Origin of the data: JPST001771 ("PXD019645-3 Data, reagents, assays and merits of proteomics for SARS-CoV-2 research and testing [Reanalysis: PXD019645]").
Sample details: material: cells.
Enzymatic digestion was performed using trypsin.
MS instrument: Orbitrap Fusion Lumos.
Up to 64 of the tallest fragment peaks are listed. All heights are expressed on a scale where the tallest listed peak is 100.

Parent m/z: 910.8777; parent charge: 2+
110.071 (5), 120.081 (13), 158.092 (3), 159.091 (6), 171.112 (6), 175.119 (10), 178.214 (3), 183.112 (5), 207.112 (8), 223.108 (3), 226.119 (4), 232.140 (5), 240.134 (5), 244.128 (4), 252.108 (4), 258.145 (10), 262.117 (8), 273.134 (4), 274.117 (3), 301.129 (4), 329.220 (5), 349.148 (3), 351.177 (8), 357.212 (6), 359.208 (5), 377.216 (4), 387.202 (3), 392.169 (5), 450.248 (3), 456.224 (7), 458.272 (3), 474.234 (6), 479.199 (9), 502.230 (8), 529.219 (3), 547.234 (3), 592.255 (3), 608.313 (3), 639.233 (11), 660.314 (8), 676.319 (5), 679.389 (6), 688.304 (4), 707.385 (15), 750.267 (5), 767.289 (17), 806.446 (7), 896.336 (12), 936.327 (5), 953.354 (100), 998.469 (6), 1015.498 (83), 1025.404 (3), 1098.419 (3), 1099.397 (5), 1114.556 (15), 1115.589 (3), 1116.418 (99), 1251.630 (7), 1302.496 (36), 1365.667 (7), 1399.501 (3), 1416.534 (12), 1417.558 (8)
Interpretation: LGSFNWYGEQC(+57.02)SC(+57.02)GR
Certainty: high, 99%
PTMs: carbamidomethylation on C11 and carbamidomethylation on C13; Molecular formula: C77H109N23O25S2; Calculated mass: 1819.7406 Da; Mass error: +0.1 ppm; Matched intensity: 61%; Backbone bonds with an ion: 13 of 14; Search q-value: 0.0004; Order not shown by the fragments: L1-G2
Fragment annotation:
110.071 5 ?
120.081 13 immonium F
158.092 3 y1-NH3
159.091 6 immonium W
171.112 6 b2
175.119 10 y1
178.214 3 ?
183.112 5 ?
207.112 8 ?
223.108 3 ?
226.119 4 ?
232.140 5 y2
240.134 5 b3-H2O
244.128 4 ?
252.108 4 ?
258.145 10 b3
262.117 8 internal FN
273.134 4 internal NW-CO
274.117 3 ?
301.129 4 internal NW
329.220 5 ?
349.148 3 internal SFN
351.177 8 ?
357.212 6 ?
359.208 5 ?
377.216 4 ?
387.202 3 b4-H2O
392.169 5 y3
450.248 3 ?
456.224 7 ?
458.272 3 ?
474.234 6 ?
479.199 9 y4
502.230 8 b5-NH3
529.219 3 ?
547.234 3 ?
592.255 3 ?
608.313 3 ?
639.233 11 y5
660.314 8 ?
676.319 5 ?
679.389 6 ?
688.304 4 b6-NH3
707.385 15 ?
750.267 5 y6-NH3
767.289 17 y6
806.446 7 ?
896.336 12 y7
936.327 5 y8-NH3
953.354 100 y8
998.469 6 ?
1015.498 83 ?
1025.404 3 ?
1098.419 3 y9-H2O
1099.397 5 y9-NH3
1114.556 15 ?
1115.589 3 ?
1116.418 99 y9
1251.630 7 ?
1302.496 36 y10
1365.667 7 ?
1399.501 3 y11-NH3
1416.534 12 y11
1417.558 8 ?